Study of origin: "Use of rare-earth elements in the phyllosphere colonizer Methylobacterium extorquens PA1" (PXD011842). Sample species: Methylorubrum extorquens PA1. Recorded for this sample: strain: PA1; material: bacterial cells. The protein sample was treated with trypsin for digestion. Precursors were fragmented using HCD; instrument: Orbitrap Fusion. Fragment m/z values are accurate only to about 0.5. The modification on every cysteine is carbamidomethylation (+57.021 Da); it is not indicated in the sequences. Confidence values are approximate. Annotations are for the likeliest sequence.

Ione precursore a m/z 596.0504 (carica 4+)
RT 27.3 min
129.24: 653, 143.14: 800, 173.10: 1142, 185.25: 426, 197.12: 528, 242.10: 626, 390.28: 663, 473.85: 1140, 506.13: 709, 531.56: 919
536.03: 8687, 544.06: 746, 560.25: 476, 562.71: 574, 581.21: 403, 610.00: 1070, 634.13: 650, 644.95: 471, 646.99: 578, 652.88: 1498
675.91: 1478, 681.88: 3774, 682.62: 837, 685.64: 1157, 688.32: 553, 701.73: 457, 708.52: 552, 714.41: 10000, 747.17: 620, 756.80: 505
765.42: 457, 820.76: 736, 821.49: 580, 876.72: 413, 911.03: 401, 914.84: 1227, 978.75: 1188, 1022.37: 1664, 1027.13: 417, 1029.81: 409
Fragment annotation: 390.28 (y3 +KSR); 473.85 (y8^2); 820.76 (y15^2); 581.21 (y16^3 +T); 914.84 (y17^2 +S); 610.00 (y17^3); 978.75 (y19^2 +GA); 652.88 (y19^3); 1022.37 (y20^2 +S); 681.88 (y20^3); 143.14 (b2 +AA); 242.10 (b3 +V); 675.91 (y20-18^3); 644.95 (b15-18^2); 714.41 (y21^3 or a9)
Assignment: AAVPSGASTGAHEAVELRDGDKSR
Posterior probability: 99%
Modified residues: none; Molecular formula: C97H161N33O37; Calculated monoisotopic mass: 2380.1731 Da; Residues whose order the peaks leave open: G6-A7, G10-E16, L17-D21, K22-R24